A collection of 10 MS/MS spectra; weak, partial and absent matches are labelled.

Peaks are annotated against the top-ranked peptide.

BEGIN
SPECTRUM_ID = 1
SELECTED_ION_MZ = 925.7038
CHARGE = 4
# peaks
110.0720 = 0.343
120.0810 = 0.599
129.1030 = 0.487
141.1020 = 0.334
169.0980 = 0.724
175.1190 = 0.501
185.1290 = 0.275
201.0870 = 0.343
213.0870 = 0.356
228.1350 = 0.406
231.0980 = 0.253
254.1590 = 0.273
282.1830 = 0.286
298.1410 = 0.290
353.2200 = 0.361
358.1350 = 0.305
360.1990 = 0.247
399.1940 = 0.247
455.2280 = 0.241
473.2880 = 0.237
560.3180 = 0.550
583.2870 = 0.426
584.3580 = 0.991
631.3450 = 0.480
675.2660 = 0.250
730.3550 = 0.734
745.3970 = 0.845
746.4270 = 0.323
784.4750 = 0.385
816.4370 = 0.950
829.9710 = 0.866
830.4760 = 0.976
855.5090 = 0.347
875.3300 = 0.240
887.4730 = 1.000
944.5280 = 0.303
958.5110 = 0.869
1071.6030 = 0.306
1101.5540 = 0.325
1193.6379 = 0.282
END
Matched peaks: y(1) (175.1190), y(3) (360.1990), y(4) (473.2880), y(5) (560.3180), y(6) (631.3450), y(7) (745.3970), y(8) (816.4370), y(9) (887.4730), y(10) (958.5110), y(11) (1071.6030), int(GLG) (228.1350), int(PSEMTE) (675.2660), immonium F (120.0810)
Shortlist:
1. SPPNSTAPVRTNSGLGAFPSEMTEAELAAANASLNAR, probability 90%
Modifications: none
Precursor error: -2.6 ppm
Share of listed intensity explained: 39%
Bond coverage: 10 of 36
Cleavage: one end was not made by the enzyme

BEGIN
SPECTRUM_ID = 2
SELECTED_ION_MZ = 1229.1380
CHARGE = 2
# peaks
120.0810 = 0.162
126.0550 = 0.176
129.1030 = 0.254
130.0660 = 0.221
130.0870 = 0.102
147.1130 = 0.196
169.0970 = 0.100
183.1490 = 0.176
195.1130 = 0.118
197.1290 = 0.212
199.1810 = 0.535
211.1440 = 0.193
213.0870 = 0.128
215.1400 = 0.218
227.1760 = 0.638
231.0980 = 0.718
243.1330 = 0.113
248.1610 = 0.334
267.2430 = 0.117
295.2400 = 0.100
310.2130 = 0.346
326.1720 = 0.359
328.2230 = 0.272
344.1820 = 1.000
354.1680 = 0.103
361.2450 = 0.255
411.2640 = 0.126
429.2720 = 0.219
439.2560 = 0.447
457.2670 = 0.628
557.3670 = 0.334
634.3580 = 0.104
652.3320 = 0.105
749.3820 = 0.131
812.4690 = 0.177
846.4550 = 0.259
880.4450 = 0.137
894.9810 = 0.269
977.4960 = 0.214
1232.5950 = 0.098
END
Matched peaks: y(1) (147.1130), y(2) (248.1610), y(3) (361.2450), y(5) (557.3670), b(2) (227.1760), b(3) (328.2230), b(4) (457.2670), y(1)-18 (129.1030), y(1)-17 (130.0870), y(7)-98 (812.4690), y(15)-98^2 (846.4550), y(16)-98^2 (894.9810), b(3)-18 (310.2130), b(4)-18 (439.2560), a(2) (199.1810), a(4) (429.2720), int(LP-28) (183.1490), int(PP) (195.1130), int(PV) (197.1290), int(LP) (211.1440), int(TE-18) (213.0870), int(IT) (215.1400), int(TE) (231.0980), int(EL) (243.1330), int(ITE-18) (326.1720), int(ITE) (344.1820), int(PVLT) (411.2640), int(PPPTQL) (634.3580), int(PPTQLD) (652.3320)
Shortlist:
1. IITELPPPTQLDLDWS(+79.97)PVLTK at M+1, probability 99%
Modifications: phosphorylation on S16
Share of listed intensity explained: 85%
Bond coverage: 7 of 20
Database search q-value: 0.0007

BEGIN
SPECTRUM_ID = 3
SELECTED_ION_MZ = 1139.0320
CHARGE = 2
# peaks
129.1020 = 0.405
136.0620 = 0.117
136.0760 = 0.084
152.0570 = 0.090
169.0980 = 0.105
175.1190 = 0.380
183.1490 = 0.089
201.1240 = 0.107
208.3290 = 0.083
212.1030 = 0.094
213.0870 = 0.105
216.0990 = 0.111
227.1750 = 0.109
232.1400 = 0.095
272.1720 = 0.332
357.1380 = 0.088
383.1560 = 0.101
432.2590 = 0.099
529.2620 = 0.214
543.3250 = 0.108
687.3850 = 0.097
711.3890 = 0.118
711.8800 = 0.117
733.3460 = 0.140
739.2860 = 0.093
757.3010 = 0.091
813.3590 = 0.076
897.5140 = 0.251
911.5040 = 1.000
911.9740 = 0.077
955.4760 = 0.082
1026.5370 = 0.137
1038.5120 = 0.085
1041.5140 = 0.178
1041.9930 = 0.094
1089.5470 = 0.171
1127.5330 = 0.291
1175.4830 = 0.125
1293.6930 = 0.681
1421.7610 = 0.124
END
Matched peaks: y(1) (175.1190), y(2) (272.1720), y(5) (543.3250), y(7) (687.3850), y(9) (897.5140), b(5) (529.2620)
Shortlist:
1. ELASQASS(+79.97)PPDNTPLGSSALPR at M+2, probability 55%
2. ELASQAS(+79.97)SPPDNTPLGSSALPR at M+2, probability 20%
3. DS(+79.97)ATPDSTKPAVDPAAAAAAAAAR at M+1, probability 10%
4. ELASQASSPPDNT(+79.97)PLGSSALPR at M+2, probability 5%

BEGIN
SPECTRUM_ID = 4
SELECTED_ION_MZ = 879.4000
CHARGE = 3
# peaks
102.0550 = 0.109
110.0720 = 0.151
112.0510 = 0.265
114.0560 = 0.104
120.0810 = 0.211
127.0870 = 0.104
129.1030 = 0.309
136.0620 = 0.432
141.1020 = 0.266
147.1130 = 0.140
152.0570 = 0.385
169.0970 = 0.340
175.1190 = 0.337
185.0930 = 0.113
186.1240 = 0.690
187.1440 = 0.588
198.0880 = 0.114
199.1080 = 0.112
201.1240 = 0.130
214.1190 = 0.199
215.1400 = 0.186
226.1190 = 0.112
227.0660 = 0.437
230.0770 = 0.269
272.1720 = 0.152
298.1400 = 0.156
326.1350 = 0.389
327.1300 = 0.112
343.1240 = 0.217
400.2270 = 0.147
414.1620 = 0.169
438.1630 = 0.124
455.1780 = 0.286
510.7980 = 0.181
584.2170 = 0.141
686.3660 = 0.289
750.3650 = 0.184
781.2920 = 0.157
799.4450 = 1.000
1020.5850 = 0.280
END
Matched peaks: y(1) (175.1190), y(8) (799.4450), y(8)^2 (400.2270), b(2) (215.1400), a(2) (187.1440), immonium H (110.0720)
Shortlist:
1. TISDPQHTNSMS(+79.97)PSSSVPGTLNAAR at M+1, probability 20%
2. TISDPQHTNSMSPSS(+79.97)SVPGTLNAAR at M+1, probability 5%
The site of the modification is ambiguous.

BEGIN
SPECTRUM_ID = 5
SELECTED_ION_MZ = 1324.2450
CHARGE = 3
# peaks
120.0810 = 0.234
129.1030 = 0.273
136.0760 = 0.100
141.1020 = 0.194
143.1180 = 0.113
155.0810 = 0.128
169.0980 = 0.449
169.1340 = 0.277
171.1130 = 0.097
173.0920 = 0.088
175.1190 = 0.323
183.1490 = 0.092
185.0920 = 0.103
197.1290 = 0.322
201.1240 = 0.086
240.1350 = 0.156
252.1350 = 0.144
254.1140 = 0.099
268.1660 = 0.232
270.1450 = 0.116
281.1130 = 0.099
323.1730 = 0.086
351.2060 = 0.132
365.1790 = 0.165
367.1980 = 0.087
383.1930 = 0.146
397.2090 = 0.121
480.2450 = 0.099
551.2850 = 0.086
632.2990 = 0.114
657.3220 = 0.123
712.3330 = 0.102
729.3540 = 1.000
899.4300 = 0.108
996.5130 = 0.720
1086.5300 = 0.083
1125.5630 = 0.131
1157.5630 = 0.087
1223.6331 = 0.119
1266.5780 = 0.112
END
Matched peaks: y(1) (175.1190), y(6) (632.2990), y(7) (729.3540), y(7)^2 (365.1790), y(10) (996.5130), y(11) (1125.5630), b(7) (657.3220), b(11) (1086.5300), b(12) (1157.5630), y(7)-17 (712.3330), int(PA-28) (141.1020), int(IG-28) (143.1180), int(PG) (155.0810), int(PA) (169.0980), int(IG) (171.1130), int(PGL) (268.1660), int(IEPG) (397.2090), immonium Y (136.0760)
Shortlist:
1. KADIGGDMANLAGDQSDDEDLIGY(+79.97)DAIEPGLPPASSDR at M+2, probability 45%
2. KADIGGDMANLAGDQS(+79.97)DDEDLIGYDAIEPGLPPASSDR at M+2, probability 5%
3. KADIGGDMANLAGDQ(+0.98)S(+79.97)DDEDLIGYDAIEPGLPPASSDR at M+1, probability 5%

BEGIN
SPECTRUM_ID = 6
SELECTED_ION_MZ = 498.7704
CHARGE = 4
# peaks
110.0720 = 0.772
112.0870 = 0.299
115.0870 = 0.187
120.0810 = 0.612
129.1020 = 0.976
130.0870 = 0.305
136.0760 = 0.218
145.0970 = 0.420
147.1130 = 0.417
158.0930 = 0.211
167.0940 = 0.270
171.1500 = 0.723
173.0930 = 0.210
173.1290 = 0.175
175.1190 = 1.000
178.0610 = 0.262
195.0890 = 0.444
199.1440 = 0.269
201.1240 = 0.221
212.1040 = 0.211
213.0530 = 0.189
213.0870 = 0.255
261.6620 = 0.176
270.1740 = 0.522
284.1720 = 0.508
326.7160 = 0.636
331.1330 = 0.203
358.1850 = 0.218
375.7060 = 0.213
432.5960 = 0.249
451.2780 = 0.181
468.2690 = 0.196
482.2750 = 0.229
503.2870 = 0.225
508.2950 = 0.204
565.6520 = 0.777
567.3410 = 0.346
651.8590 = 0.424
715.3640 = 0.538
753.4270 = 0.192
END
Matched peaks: nothing assigned
Shortlist: no peptide assigned

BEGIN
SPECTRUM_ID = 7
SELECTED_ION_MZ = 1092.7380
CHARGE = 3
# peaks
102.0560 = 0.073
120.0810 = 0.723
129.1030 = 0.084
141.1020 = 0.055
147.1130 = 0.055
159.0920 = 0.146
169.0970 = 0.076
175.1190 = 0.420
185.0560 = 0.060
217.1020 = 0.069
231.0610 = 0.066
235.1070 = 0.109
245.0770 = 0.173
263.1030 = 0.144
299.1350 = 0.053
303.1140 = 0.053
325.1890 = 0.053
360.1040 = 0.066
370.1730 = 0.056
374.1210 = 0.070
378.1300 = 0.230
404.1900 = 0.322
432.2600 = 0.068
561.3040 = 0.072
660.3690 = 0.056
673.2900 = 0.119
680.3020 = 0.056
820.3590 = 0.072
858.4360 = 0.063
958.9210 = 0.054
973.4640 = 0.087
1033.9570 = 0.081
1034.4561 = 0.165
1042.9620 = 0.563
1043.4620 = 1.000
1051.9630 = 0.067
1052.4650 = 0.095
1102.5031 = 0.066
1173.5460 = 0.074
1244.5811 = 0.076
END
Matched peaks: y(1) (147.1130), y(3) (432.2600), y(4) (561.3040), y(5) (660.3690), b(2) (263.1030), b(3) (378.1300), y(1)-18 (129.1030), y(7)-98 (858.4360), y(8)-98 (973.4640), y(9)-98 (1102.5031), y(10)-98 (1173.5460), y(11)-98 (1244.5811), y(12)-98^2 (680.3020), a(2) (235.1070), int(DDE) (360.1040), int(DEE) (374.1210), immonium E (102.0560), immonium F (120.0810), immonium W (159.0920)
Shortlist:
1. FDDEEGNESDVLDS(+79.97)WDAAEDS(+79.97)EVEREK at M+1, probability 40%
2. FDDEEGNES(+79.97)DVLDSWDAAEDS(+79.97)EVEREK at M+1, probability 30%
3. FDDEEGN(+0.98)ES(+79.97)DVLDSWDAAEDS(+79.97)EVEREK, probability 20%

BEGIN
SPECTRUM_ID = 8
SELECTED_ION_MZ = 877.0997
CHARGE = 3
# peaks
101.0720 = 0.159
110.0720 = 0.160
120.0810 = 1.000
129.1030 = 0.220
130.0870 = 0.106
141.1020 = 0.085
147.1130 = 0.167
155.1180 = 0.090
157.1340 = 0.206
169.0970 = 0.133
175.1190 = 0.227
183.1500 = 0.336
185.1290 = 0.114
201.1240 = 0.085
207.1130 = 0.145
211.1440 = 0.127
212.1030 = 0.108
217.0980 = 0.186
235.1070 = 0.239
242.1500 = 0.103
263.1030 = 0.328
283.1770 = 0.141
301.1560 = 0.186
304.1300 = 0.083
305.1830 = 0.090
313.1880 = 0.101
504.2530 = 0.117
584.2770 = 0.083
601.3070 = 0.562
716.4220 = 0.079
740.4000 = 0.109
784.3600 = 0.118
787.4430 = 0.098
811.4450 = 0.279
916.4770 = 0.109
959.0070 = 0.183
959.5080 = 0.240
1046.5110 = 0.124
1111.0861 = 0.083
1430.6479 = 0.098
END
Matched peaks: nothing assigned
Shortlist: none found

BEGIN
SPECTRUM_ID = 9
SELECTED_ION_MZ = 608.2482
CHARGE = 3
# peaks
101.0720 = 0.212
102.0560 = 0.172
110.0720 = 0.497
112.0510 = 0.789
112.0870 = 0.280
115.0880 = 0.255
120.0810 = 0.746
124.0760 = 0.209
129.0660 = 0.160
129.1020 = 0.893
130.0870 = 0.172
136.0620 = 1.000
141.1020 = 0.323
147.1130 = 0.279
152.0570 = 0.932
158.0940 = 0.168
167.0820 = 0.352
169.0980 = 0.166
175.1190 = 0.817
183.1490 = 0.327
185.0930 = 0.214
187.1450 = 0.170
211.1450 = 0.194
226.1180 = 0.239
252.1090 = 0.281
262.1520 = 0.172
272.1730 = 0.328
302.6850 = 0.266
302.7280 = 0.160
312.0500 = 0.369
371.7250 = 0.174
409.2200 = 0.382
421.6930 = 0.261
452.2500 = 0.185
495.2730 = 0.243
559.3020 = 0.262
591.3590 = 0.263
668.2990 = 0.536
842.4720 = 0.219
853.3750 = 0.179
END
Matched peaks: y(1) (175.1190), y(2) (262.1520), y(3) (409.2200), y(6) (668.2990), y(8) (853.3750), b(3) (252.1090), y(1)-17 (158.0940), immonium Q (101.0720), immonium H (110.0720), immonium R-17 (112.0870), immonium F (120.0810)
Shortlist:
1. GGHFSTDS(+79.97)VGQGSDFSR at M+2, probability 45%
2. GGHFS(+79.97)TDSVGQGSDFSR at M+2, probability 30%
3. GGHFST(+79.97)DSVGQGSDFSR at M+2, probability 20%
The site of the modification is ambiguous.

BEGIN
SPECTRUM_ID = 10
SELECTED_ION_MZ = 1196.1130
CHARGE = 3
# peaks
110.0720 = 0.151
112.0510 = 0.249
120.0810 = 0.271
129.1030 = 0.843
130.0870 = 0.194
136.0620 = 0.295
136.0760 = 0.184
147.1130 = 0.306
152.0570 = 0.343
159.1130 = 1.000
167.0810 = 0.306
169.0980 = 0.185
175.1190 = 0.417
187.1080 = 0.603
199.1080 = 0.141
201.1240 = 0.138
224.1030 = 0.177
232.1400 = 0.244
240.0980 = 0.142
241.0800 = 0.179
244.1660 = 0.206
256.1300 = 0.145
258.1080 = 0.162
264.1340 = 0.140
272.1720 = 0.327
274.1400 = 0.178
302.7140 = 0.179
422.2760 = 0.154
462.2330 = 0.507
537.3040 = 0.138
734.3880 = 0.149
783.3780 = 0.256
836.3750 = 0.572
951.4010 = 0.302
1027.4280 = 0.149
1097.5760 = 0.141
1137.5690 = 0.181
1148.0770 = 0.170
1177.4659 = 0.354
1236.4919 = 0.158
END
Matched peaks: y(1) (147.1130), y(3) (422.2760), y(4) (537.3040), b(2) (187.1080), b(3) (274.1400), y(1)-18 (129.1030), y(1)-17 (130.0870), y(21)-17^2 (1236.4919), b(2)-18 (169.0980), b(3)-18 (256.1300), a(2) (159.1130), immonium F (120.0810), immonium Y (136.0760)
Shortlist:
1. SVSSTS(+79.97)GMLS(+79.97)PPEDEGEYDDLSDDDMEDFKK at M+1, probability 20%
2. SVSSTSGMLS(+79.97)PPEDEGEYDDLS(+79.97)DDDMEDFKK at M+1, probability 15%
3. SVSST(+79.97)SGMLS(+79.97)PPEDEGEYDDLSDDDMEDFKK at M+1, probability 5%
The site of the modification is ambiguous.

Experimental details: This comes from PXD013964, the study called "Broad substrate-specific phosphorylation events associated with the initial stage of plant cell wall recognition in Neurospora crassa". This sample is of Neurospora crassa origin. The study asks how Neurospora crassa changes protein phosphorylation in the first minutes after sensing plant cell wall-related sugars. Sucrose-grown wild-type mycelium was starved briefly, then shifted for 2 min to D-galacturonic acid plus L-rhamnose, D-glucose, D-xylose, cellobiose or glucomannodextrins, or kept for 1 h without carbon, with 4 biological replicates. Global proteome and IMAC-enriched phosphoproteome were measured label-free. Enzyme: trypsin. Spectra were acquired on Q Exactive.